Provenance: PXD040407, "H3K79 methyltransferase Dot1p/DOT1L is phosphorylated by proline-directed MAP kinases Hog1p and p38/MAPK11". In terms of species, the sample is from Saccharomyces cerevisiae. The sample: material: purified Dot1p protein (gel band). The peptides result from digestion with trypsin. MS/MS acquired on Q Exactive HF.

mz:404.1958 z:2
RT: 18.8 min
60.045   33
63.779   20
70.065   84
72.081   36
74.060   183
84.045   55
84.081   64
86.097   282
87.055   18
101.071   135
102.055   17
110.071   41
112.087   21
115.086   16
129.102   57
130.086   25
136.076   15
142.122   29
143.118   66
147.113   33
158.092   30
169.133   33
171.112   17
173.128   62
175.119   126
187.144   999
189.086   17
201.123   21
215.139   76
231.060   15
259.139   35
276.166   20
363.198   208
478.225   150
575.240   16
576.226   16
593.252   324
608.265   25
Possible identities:
1) TLDDSTR [secure, 99%]
Mods: none; Molecular formula: C31H54N10O15; From protein: DUB-associated factor 1 (DUF1, Q99247); Protein positions: 276-282; Neutral mass: 806.377 Da; Residues whose order the peaks leave open: T1-L2
Ion assignments:
60.045   33 [imm S]
63.779   20 [?]
70.065   84 [?]
72.081   36 [?]
74.060   183 [a1]
84.045   55 [?]
84.081   64 [?]
86.097   282 [imm L/I]
87.055   18 [?]
101.071   135 [?]
102.055   17 [?]
110.071   41 [?]
112.087   21 [imm R-NH3]
115.086   16 [?]
129.102   57 [?]
130.086   25 [?]
136.076   15 [?]
142.122   29 [?]
143.118   66 [?]
147.113   33 [?]
158.092   30 [y1-NH3]
169.133   33 [?]
171.112   17 [?]
173.128   62 [?]
175.119   126 [y1]
187.144   999 [a2]
189.086   17 [internal ST]
201.123   21 [?]
215.139   76 [b2]
231.060   15 [internal DD]
259.139   35 [y2-NH3]
276.166   20 [y2]
363.198   208 [y3]
478.225   150 [y4]
575.240   16 [y5-H2O]
576.226   16 [y5-NH3]
593.252   324 [y5]
608.265   25 [?]